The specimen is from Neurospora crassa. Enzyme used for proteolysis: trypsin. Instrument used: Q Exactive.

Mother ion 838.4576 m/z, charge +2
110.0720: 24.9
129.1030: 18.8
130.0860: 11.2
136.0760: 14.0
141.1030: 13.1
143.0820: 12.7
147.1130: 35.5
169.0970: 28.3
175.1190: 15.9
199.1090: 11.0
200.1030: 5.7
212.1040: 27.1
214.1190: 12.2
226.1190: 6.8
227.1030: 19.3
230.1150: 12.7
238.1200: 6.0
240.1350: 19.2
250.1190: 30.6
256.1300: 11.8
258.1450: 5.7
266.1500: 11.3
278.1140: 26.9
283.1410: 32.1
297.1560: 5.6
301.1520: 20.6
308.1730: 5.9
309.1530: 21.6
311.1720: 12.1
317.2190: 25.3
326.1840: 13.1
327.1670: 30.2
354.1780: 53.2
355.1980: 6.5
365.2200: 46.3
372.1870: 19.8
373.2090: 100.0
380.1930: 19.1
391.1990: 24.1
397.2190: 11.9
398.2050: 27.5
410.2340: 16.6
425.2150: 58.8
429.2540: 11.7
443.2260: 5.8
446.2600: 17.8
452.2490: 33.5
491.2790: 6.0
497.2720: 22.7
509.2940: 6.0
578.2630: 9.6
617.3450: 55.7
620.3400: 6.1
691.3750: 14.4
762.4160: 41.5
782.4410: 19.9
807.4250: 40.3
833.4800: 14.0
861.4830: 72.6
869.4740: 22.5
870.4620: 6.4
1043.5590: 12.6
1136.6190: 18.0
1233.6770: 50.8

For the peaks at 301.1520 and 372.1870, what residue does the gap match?
The distance between the peaks is 71.0350, which fits the residue mass of alanine (A), 71.0371.

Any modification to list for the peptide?
Modifications to report: none.

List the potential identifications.
AAGTAAPPAVSPAAAVPEK (0.99)

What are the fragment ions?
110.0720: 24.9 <unknown>
129.1030: 18.8 <y1-H2O>
130.0860: 11.2 <y1-NH3>
136.0760: 14.0 <unknown>
141.1030: 13.1 <int AP-CO>
143.0820: 12.7 <b2>
147.1130: 35.5 <y1>
169.0970: 28.3 <int AP>
175.1190: 15.9 <unknown>
199.1090: 11.0 <int PE-CO>
200.1030: 5.7 <b3>
212.1040: 27.1 <int AGT-H2O>
214.1190: 12.2 <int AAA>
226.1190: 6.8 <unknown>
227.1030: 19.3 <int PE>
230.1150: 12.7 <int AGT>
238.1200: 6.0 <int SPA-H2O>
240.1350: 19.2 <int AAP>
250.1190: 30.6 <unknown>
256.1300: 11.8 <int SPA>
258.1450: 5.7 <y2-H2O>
266.1500: 11.3 <int APP>
278.1140: 26.9 <unknown>
283.1410: 32.1 <b4-H2O>
297.1560: 5.6 <unknown>
301.1520: 20.6 <b4>
308.1730: 5.9 <unknown>
309.1530: 21.6 <unknown>
311.1720: 12.1 <int PAAA>
317.2190: 25.3 <unknown>
326.1840: 13.1 <unknown>
327.1670: 30.2 <int SPAA>
354.1780: 53.2 <b5-H2O>
355.1980: 6.5 <y3-H2O>
365.2200: 46.3 <int PPAV>
372.1870: 19.8 <b5>
373.2090: 100.0 <y3>
380.1930: 19.1 <unknown>
391.1990: 24.1 <unknown>
397.2190: 11.9 <unknown>
398.2050: 27.5 <unknown>
410.2340: 16.6 <unknown>
425.2150: 58.8 <b6-H2O>
429.2540: 11.7 <unknown>
443.2260: 5.8 <b6>
446.2600: 17.8 <unknown>
452.2490: 33.5 <int PPAVS>
491.2790: 6.0 <unknown>
497.2720: 22.7 <unknown>
509.2940: 6.0 <unknown>
578.2630: 9.6 <unknown>
617.3450: 55.7 <y13 2+>
620.3400: 6.1 <unknown>
691.3750: 14.4 <unknown>
762.4160: 41.5 <unknown>
782.4410: 19.9 <y8>
807.4250: 40.3 <b10>
833.4800: 14.0 <unknown>
861.4830: 72.6 <unknown>
869.4740: 22.5 <y9>
870.4620: 6.4 <unknown>
1043.5590: 12.6 <unknown>
1136.6190: 18.0 <y12>
1233.6770: 50.8 <y13>

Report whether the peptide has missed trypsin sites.
No missed sites.